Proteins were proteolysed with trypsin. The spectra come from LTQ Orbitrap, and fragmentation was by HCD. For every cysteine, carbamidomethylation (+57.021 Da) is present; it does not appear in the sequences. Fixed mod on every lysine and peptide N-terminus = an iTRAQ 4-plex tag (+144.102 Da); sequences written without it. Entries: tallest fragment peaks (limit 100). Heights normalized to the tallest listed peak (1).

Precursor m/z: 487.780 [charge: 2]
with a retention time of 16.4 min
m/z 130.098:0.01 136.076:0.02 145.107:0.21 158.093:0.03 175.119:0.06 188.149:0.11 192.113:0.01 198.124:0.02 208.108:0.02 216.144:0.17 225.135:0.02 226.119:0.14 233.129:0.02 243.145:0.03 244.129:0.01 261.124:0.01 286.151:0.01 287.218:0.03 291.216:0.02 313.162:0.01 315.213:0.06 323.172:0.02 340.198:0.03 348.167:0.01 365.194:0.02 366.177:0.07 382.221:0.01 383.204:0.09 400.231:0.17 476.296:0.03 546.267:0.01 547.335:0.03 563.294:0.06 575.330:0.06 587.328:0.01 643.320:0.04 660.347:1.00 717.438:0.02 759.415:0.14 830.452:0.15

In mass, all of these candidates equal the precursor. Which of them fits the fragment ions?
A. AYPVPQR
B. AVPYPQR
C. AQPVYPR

The answer is B. Compare the matched b and y ions: 5 for A, 8 for B and 3 for C.

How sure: 99%
Peak identities: 660.347 y5 | 216.144 b1 | 400.231 y3 | 759.415 y6 | 226.119 PQ internal | 188.149 a1 | 383.204 y3-NH3 | 315.213 b2 | 575.330 b4 | 563.294 y4 | 175.119 y1 | 643.320 y5-NH3 | 287.218 a2 | 547.335 a4 | 158.093 y1-NH3 | 233.129 PY-CO internal | 136.076 Imm-Y | 198.124 PQ-CO internal | 286.151 y2-NH3 | 546.267 y4-NH3 | 261.124 PY internal | 382.221 y3-H2O